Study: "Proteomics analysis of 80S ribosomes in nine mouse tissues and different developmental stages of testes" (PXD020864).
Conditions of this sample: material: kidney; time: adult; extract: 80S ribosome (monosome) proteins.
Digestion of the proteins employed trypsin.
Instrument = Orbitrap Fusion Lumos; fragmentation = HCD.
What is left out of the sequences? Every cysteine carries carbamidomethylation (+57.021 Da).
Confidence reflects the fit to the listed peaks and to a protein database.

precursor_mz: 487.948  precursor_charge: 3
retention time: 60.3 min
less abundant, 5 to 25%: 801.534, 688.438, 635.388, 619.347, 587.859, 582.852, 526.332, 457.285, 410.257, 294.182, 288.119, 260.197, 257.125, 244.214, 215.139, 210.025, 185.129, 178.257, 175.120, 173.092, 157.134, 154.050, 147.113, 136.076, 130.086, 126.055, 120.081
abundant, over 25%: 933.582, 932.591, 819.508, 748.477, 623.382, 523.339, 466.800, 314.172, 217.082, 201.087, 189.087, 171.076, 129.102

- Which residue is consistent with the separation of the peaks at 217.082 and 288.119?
  A residue mass of 71.037, that of alanine (A), matches the observed gap of 71.037.

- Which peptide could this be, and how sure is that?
  SEAEILAINKVFK
Confidence: 99%

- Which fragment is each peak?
  imm. F at 120.081, y1-18 at 129.102, y1-17 at 130.086, y1 at 147.113, int(LA-28) at 157.134, int(EA-28) at 173.092, int(LA) at 185.129, a2 at 189.087, int(EA) at 201.087, b2 at 217.082, b3 at 288.119, y2 at 294.182, int(AEI) at 314.172, y7^2+ at 410.257, y8^2+ at 466.800, y9^2+ at 523.339, y10^2+ at 587.859, y11^2+ at 623.382, y5 at 635.388, y6 at 748.477, y7 at 819.508, y8 at 932.591

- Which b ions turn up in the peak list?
  b2 and b3.

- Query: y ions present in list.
  y1, y2, y5, y6, y7, y8, y9, y10 and y11.

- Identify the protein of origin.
  Acylcarnitine hydrolase (Ces2c, Q91WG0), residues 298 to 310.